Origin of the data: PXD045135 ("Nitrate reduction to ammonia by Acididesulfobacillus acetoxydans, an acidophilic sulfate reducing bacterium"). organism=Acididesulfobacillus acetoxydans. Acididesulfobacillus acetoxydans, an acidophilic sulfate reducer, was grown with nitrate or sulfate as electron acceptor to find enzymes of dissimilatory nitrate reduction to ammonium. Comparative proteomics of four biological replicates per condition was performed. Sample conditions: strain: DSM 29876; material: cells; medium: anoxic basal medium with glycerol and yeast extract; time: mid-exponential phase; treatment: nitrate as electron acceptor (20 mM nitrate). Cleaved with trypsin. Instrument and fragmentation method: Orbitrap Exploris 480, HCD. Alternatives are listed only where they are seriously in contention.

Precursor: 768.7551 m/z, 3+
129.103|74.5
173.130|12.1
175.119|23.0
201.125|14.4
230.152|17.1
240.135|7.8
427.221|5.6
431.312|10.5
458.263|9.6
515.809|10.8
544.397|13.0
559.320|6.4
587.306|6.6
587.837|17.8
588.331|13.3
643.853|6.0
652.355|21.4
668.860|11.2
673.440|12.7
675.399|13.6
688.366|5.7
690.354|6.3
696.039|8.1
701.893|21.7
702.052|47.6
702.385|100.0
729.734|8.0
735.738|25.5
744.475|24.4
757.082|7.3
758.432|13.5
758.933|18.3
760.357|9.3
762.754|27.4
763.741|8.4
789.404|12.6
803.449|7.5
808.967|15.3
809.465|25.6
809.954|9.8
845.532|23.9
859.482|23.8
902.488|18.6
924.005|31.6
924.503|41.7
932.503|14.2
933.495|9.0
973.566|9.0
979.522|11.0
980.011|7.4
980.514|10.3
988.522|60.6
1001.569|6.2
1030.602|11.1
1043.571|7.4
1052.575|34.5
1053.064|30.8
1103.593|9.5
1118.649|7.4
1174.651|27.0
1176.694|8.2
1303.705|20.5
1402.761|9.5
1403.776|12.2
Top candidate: VTKEETTIVEGSGQTAEIKKR
Confidence in the match: 99%
Calculated monoisotopic mass: 2303.2333 Da
Bonds covered: 18 of 20
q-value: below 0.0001
Measured neutral mass: 2303.243 Da
Annotation: 702.385 (y19^3 isotope), 988.522 (y18^2), 702.052 (y19^3), 924.503 (y17^2 isotope), 1052.575 (y19^2), 924.005 (y17^2), 762.754 (precursor-18^3), 1174.651 (y11), 809.465 (y15^2 isotope), 735.738 (y20^3), 744.475 (y6), 845.532 (y7), 859.482 (y16^2), 175.119 (y1), 701.893 (y13^2), 652.355 (y12^2), 1303.705 (y12), 902.488 (b8), 758.933 (y14^2 isotope), 587.837 (y11^2), 230.152 (int. TK), 808.967 (y15^2), 201.125 (b2), 758.432 (y14^2), 544.397 (y4), 673.440 (y5), 789.404 (b7), 1403.776 (y13 isotope), 173.130 (a2), 1030.602 (y9), 979.522 (y18-18^2), 515.809 (y9^2), 431.312 (y3), 980.514 (y18-17^2 isotope), 458.263 (b4), 1402.761 (y13), 973.566 (a9), 980.011 (y18-17^2), 1043.571 (y19-18^2), 587.306 (b5), 559.320 (y10^2), 1001.569 (b9), 643.853 (y12-17^2), 688.366 (b6)